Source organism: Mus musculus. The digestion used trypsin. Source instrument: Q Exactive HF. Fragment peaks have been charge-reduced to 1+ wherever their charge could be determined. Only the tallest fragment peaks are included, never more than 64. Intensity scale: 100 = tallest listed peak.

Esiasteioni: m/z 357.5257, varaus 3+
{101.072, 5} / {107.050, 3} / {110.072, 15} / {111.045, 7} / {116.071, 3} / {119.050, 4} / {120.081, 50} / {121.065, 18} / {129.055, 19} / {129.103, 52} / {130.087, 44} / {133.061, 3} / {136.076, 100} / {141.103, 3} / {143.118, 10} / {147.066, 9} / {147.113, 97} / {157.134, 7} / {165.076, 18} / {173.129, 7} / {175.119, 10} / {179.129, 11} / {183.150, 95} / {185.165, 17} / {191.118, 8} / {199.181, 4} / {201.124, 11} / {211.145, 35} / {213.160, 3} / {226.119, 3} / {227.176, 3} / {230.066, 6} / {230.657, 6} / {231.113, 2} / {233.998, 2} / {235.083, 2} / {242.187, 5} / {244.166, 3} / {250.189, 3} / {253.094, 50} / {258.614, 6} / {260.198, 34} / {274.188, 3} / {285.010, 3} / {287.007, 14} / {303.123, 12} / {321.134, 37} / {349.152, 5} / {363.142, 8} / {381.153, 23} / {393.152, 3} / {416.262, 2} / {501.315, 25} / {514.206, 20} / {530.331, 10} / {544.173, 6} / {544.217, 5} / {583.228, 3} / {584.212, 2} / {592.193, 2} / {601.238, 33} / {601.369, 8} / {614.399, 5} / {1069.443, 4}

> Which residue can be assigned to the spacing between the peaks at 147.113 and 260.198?
The gap amounts to 113.085; the matching residue is leucine or isoleucine (L/I) at residue mass 113.084.

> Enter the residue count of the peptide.
9 residues long.

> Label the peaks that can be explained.
y1 +K: 147.113
y2 +I: 260.198
y3^2 +P: 179.129
b2 +DH: 253.094
b3 +Q: 381.153
b4 +Y: 544.217
b5 +G: 601.238
y1-18: 129.103
y1-17: 130.087
y2-18: 242.187
b2-18: 235.083
b3-18: 363.142
b5-18: 583.228
b5-17: 584.212
b6-17^2: 349.152
internal-LP-28: 183.150
internal-LP: 211.145
immonium Q: 101.072
immonium H: 110.072
immonium Y: 136.076

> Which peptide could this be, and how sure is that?
DHQYGLPIK, 99%

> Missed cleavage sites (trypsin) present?
No missed cleavages.

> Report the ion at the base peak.
The peak at m/z 136.076 belongs to immonium Y, i.e. the immonium ion of tyrosine.

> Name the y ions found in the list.
y1, y2 and y3.

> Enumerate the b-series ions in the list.
b2, b3, b4 and b5.